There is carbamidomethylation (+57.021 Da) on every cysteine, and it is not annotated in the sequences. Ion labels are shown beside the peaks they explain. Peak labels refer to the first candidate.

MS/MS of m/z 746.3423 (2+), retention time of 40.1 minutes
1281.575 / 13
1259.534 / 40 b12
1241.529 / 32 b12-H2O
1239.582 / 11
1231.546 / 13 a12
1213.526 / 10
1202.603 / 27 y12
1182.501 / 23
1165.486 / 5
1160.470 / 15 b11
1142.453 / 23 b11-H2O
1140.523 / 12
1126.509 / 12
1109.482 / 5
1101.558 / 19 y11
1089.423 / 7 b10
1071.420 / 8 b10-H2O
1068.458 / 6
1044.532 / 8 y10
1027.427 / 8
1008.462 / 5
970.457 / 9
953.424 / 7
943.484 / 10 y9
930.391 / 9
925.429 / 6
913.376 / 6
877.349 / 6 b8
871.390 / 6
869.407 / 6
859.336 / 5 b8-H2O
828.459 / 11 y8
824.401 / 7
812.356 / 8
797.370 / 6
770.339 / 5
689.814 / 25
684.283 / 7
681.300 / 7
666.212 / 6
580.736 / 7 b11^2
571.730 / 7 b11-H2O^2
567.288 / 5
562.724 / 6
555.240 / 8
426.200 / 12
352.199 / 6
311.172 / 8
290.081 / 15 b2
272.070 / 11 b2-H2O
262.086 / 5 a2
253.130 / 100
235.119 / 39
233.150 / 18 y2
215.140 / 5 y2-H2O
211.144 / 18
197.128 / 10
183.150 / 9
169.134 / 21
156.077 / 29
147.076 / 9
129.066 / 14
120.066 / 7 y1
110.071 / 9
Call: ECTGTDGRPDAVIT
Assignment confidence: 99%
Not ruled out: none found
Modified residues: only the fixed ones | Monoisotopic mass: 1490.6671 Da | Bond coverage: 10 of 13 | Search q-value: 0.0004 | Specificity: one end was not made by the enzyme | Order not fixed by the main ion series: E1-C2, G7-R8, P9-D10

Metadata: Derived from Danio rerio. Sample details: material: gut; genotype: wild type. Digestion: trypsin. Peptides were fragmented with HCD and the spectra were recorded on Orbitrap Exploris 480.